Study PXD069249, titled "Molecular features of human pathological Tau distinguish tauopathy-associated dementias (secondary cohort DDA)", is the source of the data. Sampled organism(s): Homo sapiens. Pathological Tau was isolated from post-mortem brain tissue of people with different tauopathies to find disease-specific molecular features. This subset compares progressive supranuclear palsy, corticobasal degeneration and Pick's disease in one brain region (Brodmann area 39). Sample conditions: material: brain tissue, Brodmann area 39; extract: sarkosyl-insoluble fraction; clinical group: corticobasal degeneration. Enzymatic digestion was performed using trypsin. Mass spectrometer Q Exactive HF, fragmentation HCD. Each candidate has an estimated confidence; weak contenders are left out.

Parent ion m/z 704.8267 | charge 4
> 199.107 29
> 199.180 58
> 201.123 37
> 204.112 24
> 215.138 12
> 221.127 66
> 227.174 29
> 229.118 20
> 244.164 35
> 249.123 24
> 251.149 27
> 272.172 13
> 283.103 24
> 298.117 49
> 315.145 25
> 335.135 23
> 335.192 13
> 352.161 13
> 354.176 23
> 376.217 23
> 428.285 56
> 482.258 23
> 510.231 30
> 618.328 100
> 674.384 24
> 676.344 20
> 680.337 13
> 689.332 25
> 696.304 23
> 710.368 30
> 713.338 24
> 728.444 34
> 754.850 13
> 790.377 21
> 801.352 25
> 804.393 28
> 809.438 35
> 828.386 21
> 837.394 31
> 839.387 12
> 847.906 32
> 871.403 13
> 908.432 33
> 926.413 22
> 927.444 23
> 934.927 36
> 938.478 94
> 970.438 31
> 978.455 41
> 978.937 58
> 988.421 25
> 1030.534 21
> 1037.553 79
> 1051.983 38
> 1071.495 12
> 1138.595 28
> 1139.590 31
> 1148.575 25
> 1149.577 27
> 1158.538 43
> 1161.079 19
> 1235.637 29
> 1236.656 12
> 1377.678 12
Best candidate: WQQGNVFSC[Propionamide]SVMHEALHNHYTQK via the M+1 peak - probable
PTMs: propionamide on C9
Chemical formula: C123H179N37O36S2
Matched intensity: 27%
Bonds covered: 13 of 22
Peak identities:
298.117,b2-NH3
315.145,b2
376.217,y3
676.344,y5
680.337,y11-H2O²⁺
689.332,y11²⁺
696.304,b6-NH3
713.338,b6
754.850,y12²⁺
790.377,y6
804.393,y13²⁺
839.387,y14-NH3²⁺
847.906,y14²⁺
926.413,y15-NH3²⁺
927.444,y7
934.927,y15²⁺
978.455,y16²⁺
1051.983,y17²⁺
1158.538,y19²⁺
1377.678,y11
Apparently also in the isolation window: GNPTVEVDLFTSK [z=2] - y3 335.192, y4 482.258, y6 710.368, y7 809.438, y8 938.478, y9 1037.553, y10 1138.595